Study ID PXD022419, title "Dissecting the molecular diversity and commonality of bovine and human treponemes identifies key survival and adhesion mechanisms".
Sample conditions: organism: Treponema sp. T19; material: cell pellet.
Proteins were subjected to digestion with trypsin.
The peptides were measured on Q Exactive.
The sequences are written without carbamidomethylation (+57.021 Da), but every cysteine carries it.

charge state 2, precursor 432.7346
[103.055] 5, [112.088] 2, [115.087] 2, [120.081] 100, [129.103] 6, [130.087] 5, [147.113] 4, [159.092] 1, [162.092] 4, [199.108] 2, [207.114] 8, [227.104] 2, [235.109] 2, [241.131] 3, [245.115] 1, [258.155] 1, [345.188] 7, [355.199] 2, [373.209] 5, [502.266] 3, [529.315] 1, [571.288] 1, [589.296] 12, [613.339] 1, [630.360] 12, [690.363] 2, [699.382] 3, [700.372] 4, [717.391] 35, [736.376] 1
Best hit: FSTRPEK
Chance of being right: 0.99
Mods: none
Formula: C38H61N11O12
Precursor mass error: +5.2 ppm
Matched intensity: 83%
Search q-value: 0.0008
Precursor neutral mass: 863.455 Da
Matched peaks:
* 112.09 = imm R-17
* 120.08 = imm F
* 129.10 = y1-18
* 130.09 = y1-17
* 147.11 = y1
* 199.11 = int. PE-28
* 207.11 = a2
* 227.10 = int. PE
* 235.11 = b2
* 258.16 = int. TR
* 345.19 = int. STR
* 355.20 = y3-18
* 373.21 = y3
* 529.32 = y4
* 630.36 = y5
* 699.38 = y6-18
* 717.39 = y6